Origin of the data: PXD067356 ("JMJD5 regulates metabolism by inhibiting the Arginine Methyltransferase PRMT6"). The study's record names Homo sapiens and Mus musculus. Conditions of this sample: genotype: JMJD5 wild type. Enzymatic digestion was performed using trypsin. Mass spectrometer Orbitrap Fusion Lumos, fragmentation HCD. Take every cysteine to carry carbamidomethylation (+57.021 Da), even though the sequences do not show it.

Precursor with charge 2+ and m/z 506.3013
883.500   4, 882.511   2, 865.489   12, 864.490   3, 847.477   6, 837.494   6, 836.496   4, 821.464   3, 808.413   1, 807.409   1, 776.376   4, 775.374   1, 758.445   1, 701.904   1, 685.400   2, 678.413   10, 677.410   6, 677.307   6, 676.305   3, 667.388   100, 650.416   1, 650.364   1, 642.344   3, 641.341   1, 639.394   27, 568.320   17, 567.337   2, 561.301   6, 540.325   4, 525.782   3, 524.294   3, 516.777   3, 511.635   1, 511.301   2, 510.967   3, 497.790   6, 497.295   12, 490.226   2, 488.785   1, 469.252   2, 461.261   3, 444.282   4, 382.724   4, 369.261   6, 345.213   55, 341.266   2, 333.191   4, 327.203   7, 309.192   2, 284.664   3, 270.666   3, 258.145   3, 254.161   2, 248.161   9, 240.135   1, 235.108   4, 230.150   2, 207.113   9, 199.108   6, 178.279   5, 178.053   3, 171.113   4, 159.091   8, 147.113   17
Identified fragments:
147.113	y1 +K
248.161	y2 +T
345.213	y3 +P
444.282	y4 +V
758.445	y7 +NTV
254.161	b2 +PR
469.252	b4 +NT
568.320	b5 +V
284.664	b5++
667.388	b6 +V
382.724	b7++ +P
865.489	b8 +T
230.150	y2-H2O
327.203	y3-H2O
650.364	b6-NH3
847.477	b8-H2O
540.325	a5
639.394	a6
837.494	a8
497.295	precursor-H2O++
497.790	precursor-NH3++
171.113	int(PT-CO)
199.108	int(PT)
Proposed sequence: PRNTVVPTK, probability 0.99
Mods: none | Precursor error: +0.8 ppm | Bond coverage: 6 of 8 | Measured neutral mass: 1010.588 Da | Specificity: one end was not made by the enzyme